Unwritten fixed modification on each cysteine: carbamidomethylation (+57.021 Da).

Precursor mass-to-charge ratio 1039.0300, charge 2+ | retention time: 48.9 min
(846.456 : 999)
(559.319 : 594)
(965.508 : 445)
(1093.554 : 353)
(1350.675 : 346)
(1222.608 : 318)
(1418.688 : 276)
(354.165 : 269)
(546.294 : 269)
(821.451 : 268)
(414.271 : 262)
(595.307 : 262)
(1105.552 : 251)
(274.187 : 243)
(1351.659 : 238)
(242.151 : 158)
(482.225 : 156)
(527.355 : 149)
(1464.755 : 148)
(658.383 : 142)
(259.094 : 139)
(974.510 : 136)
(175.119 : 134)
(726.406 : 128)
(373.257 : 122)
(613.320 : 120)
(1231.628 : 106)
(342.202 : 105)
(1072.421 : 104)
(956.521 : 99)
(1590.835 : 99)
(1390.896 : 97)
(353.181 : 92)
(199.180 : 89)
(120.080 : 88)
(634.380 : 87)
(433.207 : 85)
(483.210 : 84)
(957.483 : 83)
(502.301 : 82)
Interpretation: EELQLLQ(deam)EQGSYVGEVVR - good, 90% / EELQLLQEQGSYVGEVVR with an M+1 precursor - speculative, 10%
The 1 Da shift has two readings: isotope or deamidation.
Precursor mass error: +3.8 ppm; Backbone bonds with an ion: 14 of 17; Source protein: 26S proteasome regulatory subunit 8 (PSMC5, P62195); Taxon: Homo sapiens; Precursor neutral mass: 2076.045 Da; Order taken from the database: L3-L5, G10-S11
Ion assignments, taking the likeliest candidate:
* 559.319 = y5
* 965.508 = y9
* 1093.554 = y10
* 1222.608 = y11
* 354.165 = b3-H2O
* 821.451 = y7
* 595.307 = b5-H2O
* 274.187 = y2
* 1351.659 = y12
* 242.151 = int. LQ
* 482.225 = b4-H2O
* 1464.755 = y13
* 658.383 = y6
* 259.094 = b2
* 974.510 = y17++
* 175.119 = y1
* 726.406 = b6
* 373.257 = y3
* 613.320 = b5
* 483.210 = b4-NH3
* 502.301 = y4

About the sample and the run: This sample is of Homo sapiens origin. Proteolysis was carried out with trypsin. Fragmentation method: HCD.